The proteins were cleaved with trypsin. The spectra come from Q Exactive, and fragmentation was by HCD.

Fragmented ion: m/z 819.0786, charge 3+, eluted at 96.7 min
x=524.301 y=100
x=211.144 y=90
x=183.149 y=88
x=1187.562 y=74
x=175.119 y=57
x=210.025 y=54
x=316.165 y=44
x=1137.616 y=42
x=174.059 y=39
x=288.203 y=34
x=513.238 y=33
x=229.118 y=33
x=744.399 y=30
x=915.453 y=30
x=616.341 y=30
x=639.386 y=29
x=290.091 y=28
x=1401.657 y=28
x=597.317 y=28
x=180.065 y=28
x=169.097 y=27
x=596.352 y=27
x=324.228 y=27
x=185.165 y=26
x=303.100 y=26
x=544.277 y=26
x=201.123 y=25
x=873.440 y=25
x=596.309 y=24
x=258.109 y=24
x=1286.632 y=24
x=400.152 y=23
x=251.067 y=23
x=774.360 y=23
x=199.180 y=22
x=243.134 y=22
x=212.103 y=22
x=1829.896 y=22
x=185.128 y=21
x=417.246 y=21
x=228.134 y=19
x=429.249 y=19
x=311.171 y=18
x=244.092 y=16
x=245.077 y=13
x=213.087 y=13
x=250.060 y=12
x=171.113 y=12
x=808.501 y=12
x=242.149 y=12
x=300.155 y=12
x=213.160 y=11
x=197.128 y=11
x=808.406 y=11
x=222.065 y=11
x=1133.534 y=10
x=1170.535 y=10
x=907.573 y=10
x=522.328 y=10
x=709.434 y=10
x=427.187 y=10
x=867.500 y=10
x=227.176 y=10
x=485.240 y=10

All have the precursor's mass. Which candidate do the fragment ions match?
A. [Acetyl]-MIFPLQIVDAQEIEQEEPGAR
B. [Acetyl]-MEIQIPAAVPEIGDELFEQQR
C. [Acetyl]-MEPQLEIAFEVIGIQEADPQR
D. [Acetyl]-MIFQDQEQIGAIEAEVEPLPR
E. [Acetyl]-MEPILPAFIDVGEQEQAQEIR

E
Ion types: b and y; matched: 2 for A, 3 for B, 4 for C, 2 for D and 15 for E.

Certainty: very high
Annotation: b1 (174.059); y1 (175.119); y2 (288.203); b2 (303.100); PAF internal (316.165); PIL internal (324.228); b3 (400.152); y3 (417.246); LPAF internal (429.249); a4 (485.240); b4 (513.238); PAFID internal (544.277); y5 (616.341); PILPAF internal (639.386); y6 (744.399); y7 (873.440); y16²⁺ (915.453); y10-NH3 (1170.535); y10 (1187.562); y11 (1286.632); y12 (1401.657); y16 (1829.896)